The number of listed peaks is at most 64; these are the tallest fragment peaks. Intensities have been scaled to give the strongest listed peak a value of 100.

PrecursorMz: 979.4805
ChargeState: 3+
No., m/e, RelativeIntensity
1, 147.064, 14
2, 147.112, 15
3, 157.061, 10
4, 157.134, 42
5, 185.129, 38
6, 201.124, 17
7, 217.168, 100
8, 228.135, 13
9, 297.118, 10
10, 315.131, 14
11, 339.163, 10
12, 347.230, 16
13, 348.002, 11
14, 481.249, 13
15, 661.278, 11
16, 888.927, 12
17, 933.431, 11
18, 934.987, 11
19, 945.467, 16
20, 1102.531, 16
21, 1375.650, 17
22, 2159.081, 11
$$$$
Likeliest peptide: ALSSSASELSNLSSLNGHLESNNNYSIK (0.90)
Modified residues: none
Elemental formula: C122H198N36O48
Mass error: +1.3 ppm
Intensity explained: 50%
Bond coverage: 8 of 27
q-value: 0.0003
Organism: Homo sapiens
Stretches of unproven order: A1-L2, S3-E8, L9-N11, S13-N16, G17-L19, E20-Y25, S26-I27
Matched peaks: {"147.11": "y1+", "347.23": "y3+", "1375.65": "y12+", "888.93": "y16++", "945.47": "y17++", "1102.53": "y20++", "185.13": "b2+", "934.99": "b19++", "157.13": "a2+", "201.12": "internal LS", "228.14": "internal NL"}

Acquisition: The sample derives from Homo sapiens. Sample details: material: cells; extract: streptavidin pull-down of biotinylated proteins. Protein digestion was performed with trypsin. MS/MS acquired on Q Exactive HF. The software merged each recognised isotope cluster into one peak at charge 1.